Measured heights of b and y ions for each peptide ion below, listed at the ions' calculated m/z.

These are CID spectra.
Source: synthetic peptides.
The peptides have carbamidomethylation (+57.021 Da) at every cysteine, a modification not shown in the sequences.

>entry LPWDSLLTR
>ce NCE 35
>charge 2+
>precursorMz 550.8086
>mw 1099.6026
m/z (Th)	Relative	ion
211.144	3	b2
276.167	2	y2
389.251	4	y3
397.223	3	b3
445.740	6	y7^2
494.267	100	y8^2
502.335	3	y4
512.250	4	b4
589.367	10	y5
704.394	14	y6
712.366	1	b6
890.473	26	y7
987.526	3	y8

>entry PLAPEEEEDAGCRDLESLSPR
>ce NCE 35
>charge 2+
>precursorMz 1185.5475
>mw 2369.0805
m/z (Th)	Relative	ion
359.204	5	y3
472.288	7	y4
559.320	34	y5
637.319	6	b6
645.317	3	y11^2
680.836	27	y12^2
688.362	12	y6
727.814	4	b13^2
738.349	6	y13^2
766.362	3	b7
801.446	73	y7
802.870	11	y14^2
841.870	5	b15^2
867.392	6	y15^2
895.404	8	b8
916.473	15	y8
931.913	28	y16^2
949.907	4	b17^2
996.434	3	y17^2
1006.449	8	b18^2
1010.431	72	b9
1044.961	12	y18^2
1072.575	7	y9
1080.479	22	y19^2
1081.468	13	b10
1098.492	3	b20^2
1137.021	5	y20^2
1138.490	2	b11
1232.605	2	y10
1298.521	5	b12
1360.664	100	y12
1454.622	6	b13
1475.691	16	y13
1569.649	58	b14
1604.733	7	y14
1682.733	5	b15
1733.776	3	y15
1811.775	31	b16
1898.807	2	b17

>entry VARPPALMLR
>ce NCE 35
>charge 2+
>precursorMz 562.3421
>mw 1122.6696
m/z (Th)	Relative	ion
171.113	1	b2
175.119	5	y1
288.203	3	y2
327.214	29	b3
350.712	3	y6^2
399.239	20	y7^2
419.243	4	y3
475.286	3	b9^2
477.289	6	y8^2
512.808	3	y9^2
521.319	2	b5
532.328	4	y4
592.357	2	b6
603.365	2	y5
700.417	10	y6
705.441	11	b7
797.470	100	y7
836.481	16	b8
949.565	18	b9

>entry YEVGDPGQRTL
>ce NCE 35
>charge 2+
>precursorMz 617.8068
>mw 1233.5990
m/z (Th)	Relative	ion
233.150	1	y2
293.113	39	b2
336.195	3	y6^2
389.251	5	y3
392.182	11	b3
393.709	2	y7^2
449.203	3	b4
471.754	25	y9^2
501.736	2	b9^2
517.309	2	y4
536.275	3	y10^2
552.259	13	b10^2
564.230	52	b5
574.331	3	y5
671.383	100	y6
786.410	7	y7
843.432	29	y8
846.363	3	b8
942.500	29	y9
1002.464	3	b9

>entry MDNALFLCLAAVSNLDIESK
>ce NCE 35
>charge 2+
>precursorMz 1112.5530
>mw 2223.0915
m/z (Th)	Relative	ion
476.271	3	y4
545.239	9	b5
591.298	9	y5
630.346	3	y12^2
704.383	10	y6
710.361	3	y13^2
766.903	11	y14^2
805.391	22	b7
818.425	26	y7
896.979	8	y16^2
905.457	73	y8
965.422	30	b8
1004.526	48	y9
1047.033	5	y19^2
1075.563	100	y10
1078.506	28	b9
1146.600	55	y11
1149.543	34	b10
1220.580	19	b11
1259.684	52	y12
1319.649	32	b12
1406.681	4	b13
1419.715	85	y13
1532.799	53	y14
1633.808	12	b15
1679.867	43	y15
1792.951	21	y16
1861.919	16	b17
1990.961	3	b18

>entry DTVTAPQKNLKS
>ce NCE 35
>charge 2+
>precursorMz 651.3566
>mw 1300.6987
m/z (Th)	Relative	ion
217.082	5	b2
234.145	7	y2
316.150	6	b3
347.229	2	y3
407.743	100	y7^2
417.198	9	b4
443.261	4	y8^2
461.272	5	y4
478.246	3	b9^2
488.235	8	b5
493.785	17	y9^2
534.788	8	b10^2
543.319	18	y10^2
585.288	8	b6
589.367	11	y5
593.843	35	y11^2
598.835	13	b11^2
713.346	2	b7
717.425	1	y6
814.478	73	y7
841.441	3	b8
885.515	22	y8
955.484	11	b9
986.563	16	y9
1068.568	71	b10
1085.631	2	y10

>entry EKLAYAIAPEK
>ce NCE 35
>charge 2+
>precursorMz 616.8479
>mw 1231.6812
m/z (Th)	Relative	ion
258.145	12	b2
276.155	2	y2
371.229	24	b3
373.208	47	y3
396.219	4	y7^2
431.737	4	y8^2
442.266	16	b4
444.245	64	y4
488.279	5	y9^2
543.795	4	b10^2
552.327	34	y10^2
557.329	26	y5
605.329	9	b5
628.366	53	y6
676.366	7	b6
789.451	17	b7
791.430	72	y7
860.488	27	b8
862.467	77	y8
957.540	3	b9
975.551	100	y9
1086.583	11	b10
1103.646	3	y10

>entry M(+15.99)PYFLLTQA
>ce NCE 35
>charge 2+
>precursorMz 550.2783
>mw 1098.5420
m/z (Th)	Relative	ion
218.114	20	y2
319.161	23	y3
432.245	34	y4
668.311	20	b5
781.395	100	b6
882.443	51	b7
1010.502	6	b8

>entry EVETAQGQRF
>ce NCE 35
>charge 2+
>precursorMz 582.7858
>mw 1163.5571
m/z (Th)	Relative	ion
166.086	2	y1
229.118	6	b2
318.167	2	y5^2
322.187	42	y2
358.161	7	b3
404.209	10	y7^2
450.246	14	y3
459.209	8	b4
468.730	23	y8^2
500.246	36	b9^2
507.267	100	y4
518.265	3	y9^2
530.246	12	b5
635.326	72	y5
658.304	14	b6
706.363	33	y6
715.326	3	b7
807.411	37	y7
843.384	10	b8
936.453	22	y8
999.485	2	b9